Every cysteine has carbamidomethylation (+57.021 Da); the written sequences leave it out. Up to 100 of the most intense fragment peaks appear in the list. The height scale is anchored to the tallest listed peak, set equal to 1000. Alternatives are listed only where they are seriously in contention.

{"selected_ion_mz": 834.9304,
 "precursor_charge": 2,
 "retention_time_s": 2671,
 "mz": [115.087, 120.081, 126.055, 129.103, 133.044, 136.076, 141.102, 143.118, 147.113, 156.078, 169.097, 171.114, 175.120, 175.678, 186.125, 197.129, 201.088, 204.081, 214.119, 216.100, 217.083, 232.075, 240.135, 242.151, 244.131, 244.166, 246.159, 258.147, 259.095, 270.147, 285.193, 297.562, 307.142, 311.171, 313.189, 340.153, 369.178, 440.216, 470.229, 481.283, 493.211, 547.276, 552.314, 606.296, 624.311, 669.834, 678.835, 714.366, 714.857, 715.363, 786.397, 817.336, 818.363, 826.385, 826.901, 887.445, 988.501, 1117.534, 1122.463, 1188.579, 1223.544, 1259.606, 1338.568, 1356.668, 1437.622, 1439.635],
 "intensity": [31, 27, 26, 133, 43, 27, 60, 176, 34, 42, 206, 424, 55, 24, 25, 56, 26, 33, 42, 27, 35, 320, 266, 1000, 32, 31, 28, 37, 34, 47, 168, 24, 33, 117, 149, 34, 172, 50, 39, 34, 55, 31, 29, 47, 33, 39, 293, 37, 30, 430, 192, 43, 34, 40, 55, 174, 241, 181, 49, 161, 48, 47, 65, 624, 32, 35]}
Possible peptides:
1. AVAAPAAETTAPAAAEEK (prob. 99%)
PTMs: none; Monoisotopic mass: 1667.8366 Da; Explained intensity: 79%; Backbone bonds with an ion: 12 of 17; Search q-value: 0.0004; Protein match: 60S acidic ribosomal protein P0 (NEMVEDRAFT_v1g237425, A7SQ36); Species: Nematostella vectensis; Order taken from the database: A1-V2, P12-A13, A14-E17
Interpreted peaks:
129.103  y1-18
141.102  internal AP-28
143.118  a2
147.113  y1
169.097  internal AP
171.114  b2
201.088  internal AE
214.119  internal AAA
240.135  internal AAP
242.151  b3
258.147  y2-18
259.095  internal EE
270.147  internal TAP
285.193  a4
311.171  internal AAPA
313.189  b4
369.178  internal PAAE
440.216  internal PAAAE
470.229  internal PAAET
481.283  b6
547.276  y5
552.314  b7
669.834  y14-18(2+)
678.835  y14(2+)
714.366  y15(2+)
715.363  y7
786.397  y8
887.445  y9
988.501  y10
1117.534  y11
1188.579  y12
1259.606  y13
1356.668  y14

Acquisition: The sample was prepared from Nematostella vectensis. Protein cleavage by trypsin. The spectra come from Q Exactive, and fragmentation was by HCD.